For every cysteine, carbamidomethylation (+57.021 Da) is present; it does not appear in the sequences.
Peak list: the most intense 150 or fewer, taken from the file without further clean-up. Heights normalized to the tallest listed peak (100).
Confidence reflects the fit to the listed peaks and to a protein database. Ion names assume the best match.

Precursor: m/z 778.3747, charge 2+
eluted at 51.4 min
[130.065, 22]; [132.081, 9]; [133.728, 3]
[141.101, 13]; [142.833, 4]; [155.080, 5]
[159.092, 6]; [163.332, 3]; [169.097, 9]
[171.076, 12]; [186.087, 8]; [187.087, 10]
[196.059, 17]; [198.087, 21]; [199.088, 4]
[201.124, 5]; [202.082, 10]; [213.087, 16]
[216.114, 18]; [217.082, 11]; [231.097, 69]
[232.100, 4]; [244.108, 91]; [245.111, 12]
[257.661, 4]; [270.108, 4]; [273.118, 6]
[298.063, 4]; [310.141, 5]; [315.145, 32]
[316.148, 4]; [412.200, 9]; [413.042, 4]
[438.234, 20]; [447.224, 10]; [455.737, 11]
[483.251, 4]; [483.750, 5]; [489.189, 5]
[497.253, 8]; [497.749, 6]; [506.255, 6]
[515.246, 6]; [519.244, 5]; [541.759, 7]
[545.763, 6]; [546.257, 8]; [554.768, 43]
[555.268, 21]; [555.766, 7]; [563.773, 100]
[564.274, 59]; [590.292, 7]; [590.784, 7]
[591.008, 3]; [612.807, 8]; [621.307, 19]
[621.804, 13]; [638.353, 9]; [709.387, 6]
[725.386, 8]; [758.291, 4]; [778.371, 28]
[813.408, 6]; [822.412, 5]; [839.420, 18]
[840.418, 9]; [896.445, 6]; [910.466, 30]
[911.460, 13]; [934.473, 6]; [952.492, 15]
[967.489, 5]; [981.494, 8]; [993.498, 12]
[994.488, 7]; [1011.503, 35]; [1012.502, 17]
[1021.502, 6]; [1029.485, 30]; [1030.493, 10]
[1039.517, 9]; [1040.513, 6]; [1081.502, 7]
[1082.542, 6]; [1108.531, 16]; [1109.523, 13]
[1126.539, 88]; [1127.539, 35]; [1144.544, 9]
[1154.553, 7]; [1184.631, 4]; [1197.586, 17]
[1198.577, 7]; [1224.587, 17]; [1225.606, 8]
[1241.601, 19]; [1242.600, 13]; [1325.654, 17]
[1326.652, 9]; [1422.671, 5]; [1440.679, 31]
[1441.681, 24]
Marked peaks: 141.10: int. AP-CO, 159.09: immonium W, 169.10: int. AP, 186.09: int. NA, 201.12: int. SI, 202.08: int. SN, 213.09: y2-H2O, 216.11: a2, 217.08: int. TD, 231.10: y2, 232.10: y2 M+1, 244.11: b2, 245.11: b2 M+1, 273.12: int. SNA, 310.14: int. PPD, 315.15: b3, 316.15: b3 M+1, 412.20: b4, 438.23: int. PPDK, 515.25: y10-H2O^2+, 563.77: y11-H2O^2+, 564.27: y11-H2O^2+ M+1, 612.81: b12^2+, 621.31: y12^2+, 621.80: y12^2+ M+1, 638.35: int. PPDKSI, 778.37: precursor^2+, 934.47: b9-H2O, 952.49: b9, 1021.50: b10-H2O, 1029.49: y10-H2O, 1030.49: y10-H2O M+1, 1039.52: b10, 1040.51: b10 M+1, 1126.54: y11-H2O, 1127.54: y11-H2O M+1, 1144.54: y11, 1224.59: b12, 1241.60: y12, 1242.60: y12 M+1, 1325.65: b13, 1326.65: b13 M+1, 1422.67: b14-H2O, 1440.68: b14, 1441.68: b14 M+1
Sequence: GWAPPDKSISNATDP 99%
Formula: C68H102N18O24
Calculated monoisotopic mass: 1554.7314 Da
Bond coverage: 8 of 14
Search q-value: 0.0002
Source protein: Metalloproteinase inhibitor 3 (Timp3, P39876)
Residues: 197-211

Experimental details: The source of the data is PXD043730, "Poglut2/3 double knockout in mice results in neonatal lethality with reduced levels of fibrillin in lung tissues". The sample was obtained from Mus musculus. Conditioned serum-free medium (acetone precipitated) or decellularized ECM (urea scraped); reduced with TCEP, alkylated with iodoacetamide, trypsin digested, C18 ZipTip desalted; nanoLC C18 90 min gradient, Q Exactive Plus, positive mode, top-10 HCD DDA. For digestion, trypsin was used. Which fragmentation method? HCD.